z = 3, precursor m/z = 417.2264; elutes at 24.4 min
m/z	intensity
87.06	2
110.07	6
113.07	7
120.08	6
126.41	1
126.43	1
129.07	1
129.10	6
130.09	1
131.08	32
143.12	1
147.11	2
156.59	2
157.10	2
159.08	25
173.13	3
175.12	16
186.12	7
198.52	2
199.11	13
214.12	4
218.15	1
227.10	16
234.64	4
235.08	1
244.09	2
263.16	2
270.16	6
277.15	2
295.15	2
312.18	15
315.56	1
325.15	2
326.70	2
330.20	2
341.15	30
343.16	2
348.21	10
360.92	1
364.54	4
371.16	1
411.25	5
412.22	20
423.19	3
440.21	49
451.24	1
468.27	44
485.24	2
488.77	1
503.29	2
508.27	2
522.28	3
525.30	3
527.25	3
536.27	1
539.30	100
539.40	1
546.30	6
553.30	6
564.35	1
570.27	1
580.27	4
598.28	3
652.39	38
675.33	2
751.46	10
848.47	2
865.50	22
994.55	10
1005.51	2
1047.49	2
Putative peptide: ASPENVIAGVHR
Certainty: 99%
Close rivals: none
Calculated mass: 1248.6575 Da
Source protein: GMP synthase [glutamine-hydrolyzing] (SMACR_09163, A0A8S8ZY63)
Assignments: 539.30 = y5; 440.21 = PENV internal; 468.27 = y4; 652.39 = y6; 131.08 = a2; 341.15 = PEN internal; 159.08 = b2; 865.50 = y8; 227.10 = PE internal; 175.12 = y1; 312.18 = y2; 199.11 = PE-CO internal; 994.55 = y9; 751.46 = y7; 186.12 = NV-CO internal; 129.10 = GV-CO internal; 110.07 = immonium H; 270.16 = y5++; 553.30 = PENVI internal; 546.30 = y10++; 411.25 = y3; 234.64 = y4++; 364.54 = y10+++; 214.12 = NV internal; 580.27 = b6-H2O; 522.28 = y5-NH3; 598.28 = b6; 244.09 = EN internal; 343.16 = ENV internal; 156.59 = y2++; 326.70 = y6++; 295.15 = y2-NH3; 848.47 = y8-NH3; 87.06 = immonium N; 157.10 = GV internal; 325.15 = ENV-H2O internal; 488.77 = y9-H2O++; 451.24 = y4-NH3; 129.07 = AG internal

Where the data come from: This sample is of Sordaria macrospora origin. Recorded for this sample: strain: R19027 (wild type); genotype: wild type; genome: PRJNA391581; material: mycelium; time: 7 days; medium: BMM liquid medium; method: trypsin digestion, pH 8. For digestion, trypsin was used.